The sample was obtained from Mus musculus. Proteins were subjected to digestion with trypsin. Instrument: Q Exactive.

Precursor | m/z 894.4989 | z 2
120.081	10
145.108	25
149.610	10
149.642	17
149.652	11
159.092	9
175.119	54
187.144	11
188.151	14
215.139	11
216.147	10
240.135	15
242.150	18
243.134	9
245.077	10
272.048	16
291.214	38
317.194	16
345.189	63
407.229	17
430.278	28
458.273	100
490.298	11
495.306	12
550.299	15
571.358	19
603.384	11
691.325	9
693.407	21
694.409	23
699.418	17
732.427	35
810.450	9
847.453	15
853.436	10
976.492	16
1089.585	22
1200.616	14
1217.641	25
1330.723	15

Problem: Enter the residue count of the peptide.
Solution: A total of 14 residues.

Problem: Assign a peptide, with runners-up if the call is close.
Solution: (itraq4)-AELIQLEDEITTLR 99%

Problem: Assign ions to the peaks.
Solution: 175.119 y1, 490.298 y4, 603.384 y5, 732.427 y6, 847.453 y7, 976.492 y8, 1089.585 y9, 1217.641 y10, 1330.723 y11, 216.147 b1, 345.189 b2, 458.273 b3, 571.358 b4, 699.418 b5, 1200.616 y10-NH3, 188.151 a1, 317.194 a2, 430.278 a3, 187.144 int IT-CO, 215.139 int IT, 242.150 int IQ, 243.134 int EL, 245.077 int ED, 145.108 intact tag

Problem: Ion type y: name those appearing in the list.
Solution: y1, y4, y5, y6, y7, y8, y9, y10 and y11.

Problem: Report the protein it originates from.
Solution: Tumor protein D53 (Tpd52l1, O54818), residues 41 to 54.

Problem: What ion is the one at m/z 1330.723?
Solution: The identity of the m/z 1330.723 peak is y11: the last 11 residues (IQLEDEITTLR), charge 1+.